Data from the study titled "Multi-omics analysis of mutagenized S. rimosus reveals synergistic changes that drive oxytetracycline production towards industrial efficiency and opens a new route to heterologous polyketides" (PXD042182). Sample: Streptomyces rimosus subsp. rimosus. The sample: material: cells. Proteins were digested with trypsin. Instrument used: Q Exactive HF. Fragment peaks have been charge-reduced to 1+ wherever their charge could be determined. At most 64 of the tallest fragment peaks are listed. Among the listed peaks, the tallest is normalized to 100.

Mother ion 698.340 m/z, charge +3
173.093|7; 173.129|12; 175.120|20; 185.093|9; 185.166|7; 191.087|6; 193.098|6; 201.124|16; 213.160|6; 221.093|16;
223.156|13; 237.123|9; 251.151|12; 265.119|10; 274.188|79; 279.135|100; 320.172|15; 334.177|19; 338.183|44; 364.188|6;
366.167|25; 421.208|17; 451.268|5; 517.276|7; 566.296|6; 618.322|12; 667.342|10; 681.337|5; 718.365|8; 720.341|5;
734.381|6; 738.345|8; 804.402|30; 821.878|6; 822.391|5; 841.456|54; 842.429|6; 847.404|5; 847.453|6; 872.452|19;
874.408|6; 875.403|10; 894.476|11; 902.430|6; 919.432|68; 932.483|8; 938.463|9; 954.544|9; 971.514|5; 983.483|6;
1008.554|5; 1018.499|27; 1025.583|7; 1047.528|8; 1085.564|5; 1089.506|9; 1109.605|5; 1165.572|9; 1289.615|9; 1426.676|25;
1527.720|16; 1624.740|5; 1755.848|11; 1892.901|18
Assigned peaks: 175.120 [y1]; 274.188 [y2]; 517.276 [y5]; 618.322 [y6]; 804.402 [y7]; 919.432 [y8]; 1018.499 [y9]; 1426.676 [y13]; 1527.720 [y14]; 821.878 [y15²⁺]; 1755.848 [y16]; 1892.901 [y17]; 201.124 [b2]; 338.183 [b3]; 451.268 [b4]; 566.296 [b5]; 667.342 [b6]; 334.177 [b6²⁺]; 938.463 [b9]; 1289.615 [b12]; 738.345 [b13²⁺]; 1624.740 [y15-H2O]; 320.172 [b3-H2O]; 173.129 [a2]; 173.093 [int(TA)]; 185.093 [int(PS)]; 223.156 [int(LH-CO)]; 251.151 [int(LH)]
Putative IDs:
1. SLHIDTPSSHVDWTAGDVR (prob. 0.99)
Modifications: none | Bond coverage: 13 of 18 | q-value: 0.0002 | Source protein: Phenolphthiocerol synthesis polyketide synthase type I Pks15/1 (SRIMR7_01755, A0ABY3YSW9) | Organism: Streptomyces rimosus | Neutral mass: 2091.998 Da